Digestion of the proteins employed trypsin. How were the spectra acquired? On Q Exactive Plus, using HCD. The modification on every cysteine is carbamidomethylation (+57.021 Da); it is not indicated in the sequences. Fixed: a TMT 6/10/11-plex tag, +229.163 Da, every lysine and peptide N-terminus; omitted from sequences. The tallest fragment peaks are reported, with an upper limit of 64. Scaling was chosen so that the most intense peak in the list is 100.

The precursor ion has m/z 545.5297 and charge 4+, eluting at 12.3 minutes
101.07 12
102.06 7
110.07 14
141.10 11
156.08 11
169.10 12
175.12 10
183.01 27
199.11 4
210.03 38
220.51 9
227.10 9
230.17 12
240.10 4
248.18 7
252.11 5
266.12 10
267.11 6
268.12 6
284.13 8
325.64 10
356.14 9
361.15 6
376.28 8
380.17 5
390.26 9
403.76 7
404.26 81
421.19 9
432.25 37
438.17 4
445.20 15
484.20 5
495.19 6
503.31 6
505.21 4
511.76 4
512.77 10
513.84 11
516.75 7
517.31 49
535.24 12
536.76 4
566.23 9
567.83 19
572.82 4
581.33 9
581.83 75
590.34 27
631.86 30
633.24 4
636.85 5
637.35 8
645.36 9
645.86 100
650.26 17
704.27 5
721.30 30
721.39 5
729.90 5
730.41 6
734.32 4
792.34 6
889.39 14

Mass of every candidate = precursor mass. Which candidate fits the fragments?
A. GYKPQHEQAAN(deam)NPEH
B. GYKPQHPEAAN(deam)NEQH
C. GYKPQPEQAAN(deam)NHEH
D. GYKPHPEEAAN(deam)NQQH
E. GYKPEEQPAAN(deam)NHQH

E - GYKPEEQPAAN(deam)NHQH. Compare the matched b and y ions: 2 for A, 3 for B, 2 for C, 3 for D and 17 for E.

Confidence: high, 90%
Other contenders: GYKPEEQPAANN(deam)HQH, very low, 5%
Interpreted peaks under the best match: 156.08 -> y1, 284.13 -> y2, 421.19 -> y3, 535.24 -> y4, 268.12 -> y4^2, 650.26 -> y5, 325.64 -> y5^2, 721.30 -> y6, 361.15 -> y6^2, 792.34 -> y7, 889.39 -> y8, 445.20 -> y8^2, 404.26 -> b3^2, 517.31 -> b5^2, 581.83 -> b6^2, 645.86 -> b7^2, 729.90 -> b9^2, 266.12 -> y2-18, 267.11 -> y2-17, 633.24 -> y5-17, 704.27 -> y6-17, 572.82 -> b6-18^2, 636.85 -> b7-18^2, 637.35 -> b7-17^2, 721.39 -> b9-17^2, 141.10 -> int PA-28, 169.10 -> int PA, 199.11 -> int PE-28, 227.10 -> int PE, 252.11 -> int NH, 356.14 -> int PEE, 380.17 -> int NHQ, 438.17 -> int AN(deam)NH, 484.20 -> int PEEQ, 495.19 -> int N(deam)NHQ, 101.07 -> imm Q, 102.06 -> imm E, 110.07 -> imm H, 230.17 -> cleaved tag, 730.41 -> b9^2 M+1